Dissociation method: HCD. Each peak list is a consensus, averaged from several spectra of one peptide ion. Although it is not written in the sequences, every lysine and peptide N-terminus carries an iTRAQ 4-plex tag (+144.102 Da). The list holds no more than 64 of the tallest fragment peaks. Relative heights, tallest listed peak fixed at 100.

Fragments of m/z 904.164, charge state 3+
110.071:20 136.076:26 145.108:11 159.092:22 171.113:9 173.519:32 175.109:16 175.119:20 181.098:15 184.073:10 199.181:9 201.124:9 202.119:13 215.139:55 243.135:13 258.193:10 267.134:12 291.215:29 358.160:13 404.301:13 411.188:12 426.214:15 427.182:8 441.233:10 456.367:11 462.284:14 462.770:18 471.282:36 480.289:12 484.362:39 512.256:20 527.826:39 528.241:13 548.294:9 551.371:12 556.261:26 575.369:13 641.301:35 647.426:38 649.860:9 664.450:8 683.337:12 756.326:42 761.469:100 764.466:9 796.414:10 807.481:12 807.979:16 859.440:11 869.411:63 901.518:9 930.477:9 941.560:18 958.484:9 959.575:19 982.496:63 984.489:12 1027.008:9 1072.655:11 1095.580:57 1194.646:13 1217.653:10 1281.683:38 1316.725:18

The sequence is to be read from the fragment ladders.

The 3+ precursor at m/z 904.164 corresponds to a neutral mass of 2709.470 Da.

From the C-terminus, the y series, with water plus one proton (19.018) as its origin:
y1 175.119: +156.101 = R
y? 512.256: +337.137 = a gap that this step does not resolve
y? 641.301: +129.045 = E
y? 756.326: +115.025 = D
y? 869.411: +113.085 = L/I
y? 982.496: +113.085 = L/I
y? 1095.580: +113.084 = L/I
y? 1194.646: +99.066 = V
y? 1281.683: +87.037 = S
The whole peptide (MH+) lies 1428.79 above the last y ion, matching a gap that this step does not resolve

b ladder (N-terminus first), start = proton (1.007):
b1 258.193: +257.186 = L/I with the terminal +144.10
b3 484.362: +226.169 = a mass that would fit L/I + L/I
b4 647.426: +163.064 = Y
b5 761.469: +114.043 = N
b7 959.575: +198.106 = a gap consistent with P + T
b8 1072.655: +113.080 = L/I
b10 1316.725: +244.070 = a gap consistent with D + E, or M(+15.99) + P

Joining the ladders at b 1316.725 and y 1281.683: 113.08 = L/I

Together the steps give L{226.169}YN{198.106}L{244.070}LSVLLLDE{337.137}R, with each open stretch written as its mass. Each L may be isoleucine.

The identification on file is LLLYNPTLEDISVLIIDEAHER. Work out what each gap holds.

226.169 = LL (calculated 226.168)
198.106 = PT (calculated 198.100)
244.070 = ED (calculated 244.070)
337.137 = AHE (calculated 337.139)
Whole peptide: calculated 2709.471 Da, measured 2709.470.

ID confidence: very high
Annotated peaks: 761.469 (b5), 982.496 (y8), 869.411 (y7), 1095.580 (y9), 215.139 (internal-TL), 756.326 (y6), 484.362 (b3), 647.426 (b4), 1281.683 (y11), 641.301 (y5), 136.076 (immonium Y), 556.261 (internal-PTLED), 175.119 (y1), 512.256 (y4), 110.071 (immonium H), 959.575 (b7), 941.560 (b7-H2O), 1316.725 (b10), 1194.646 (y10), 243.135 (internal-LE), 358.160 (internal-LED), 1072.655 (b8), 456.367 (a3), 145.108 (tag ion), 441.233 (internal-PTLE), 258.193 (b1), 201.124 (internal-IS), 548.294 (y9++)